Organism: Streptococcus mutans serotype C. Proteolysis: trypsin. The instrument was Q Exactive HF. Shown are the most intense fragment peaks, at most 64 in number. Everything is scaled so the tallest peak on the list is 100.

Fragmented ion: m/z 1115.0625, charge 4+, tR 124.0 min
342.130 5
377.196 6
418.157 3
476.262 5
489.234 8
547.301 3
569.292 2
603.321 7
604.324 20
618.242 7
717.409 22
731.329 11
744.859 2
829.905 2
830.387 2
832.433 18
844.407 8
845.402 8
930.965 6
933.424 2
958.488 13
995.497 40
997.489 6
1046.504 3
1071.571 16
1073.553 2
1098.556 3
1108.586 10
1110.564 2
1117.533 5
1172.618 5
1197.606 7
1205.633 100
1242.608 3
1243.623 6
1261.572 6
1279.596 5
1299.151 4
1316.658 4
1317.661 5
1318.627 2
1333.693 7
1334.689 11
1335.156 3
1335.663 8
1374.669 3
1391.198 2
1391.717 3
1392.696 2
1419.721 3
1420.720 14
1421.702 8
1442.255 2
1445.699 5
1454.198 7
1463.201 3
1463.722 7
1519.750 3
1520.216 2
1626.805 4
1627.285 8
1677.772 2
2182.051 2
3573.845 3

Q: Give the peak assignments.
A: 377.196 y(3) +AMR, 476.262 y(4) +V, 547.301 y(5) +A, 604.324 y(6) +G, 717.409 y(7) +L, 832.433 y(8) +D, 995.497 y(9) +Y, 1108.586 y(10) +I, 1205.633 y(11) +P, 603.321 y(11)++, 1333.693 y(12) +Q, 1420.720 y(13) +S, 1110.564 y(20)++, 1299.151 y(23)++ +LYT, 1334.689 y(24)++ +A, 569.292 b(5), 845.402 b(7) +FE, 958.488 b(8) +I, 1071.571 b(9) +I, 1172.618 b(10) +T, 744.859 b(13)++ +SND, 930.965 b(17)++, 1197.606 b(21)++, 1626.805 b(29)++, 1316.658 y(12)-NH3, 829.905 b(15)-H2O++, 830.387 b(15)-NH3++, 1454.198 b(26)-NH3++, 342.130 int PED, 418.157 int TSND, 489.234 int PIYD, 618.242 int PEDFE, 1317.661 y(12)-NH3 isotope

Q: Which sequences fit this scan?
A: KVPEDFEIITSNDSTIALYTRPNMTSISQPIYDLGAVAMR
Confidence: 0.99

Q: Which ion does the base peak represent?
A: The annotation at m/z 1205.633 is y(11), which stands for the last 11 residues (PIYDLGAVAMR), charge 1+.

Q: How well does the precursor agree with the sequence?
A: The calculated m/z is 1115.0646, so the error is -1.9 ppm.

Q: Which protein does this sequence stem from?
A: Catabolite control protein A (ccpA, O07329), residues 265 to 304.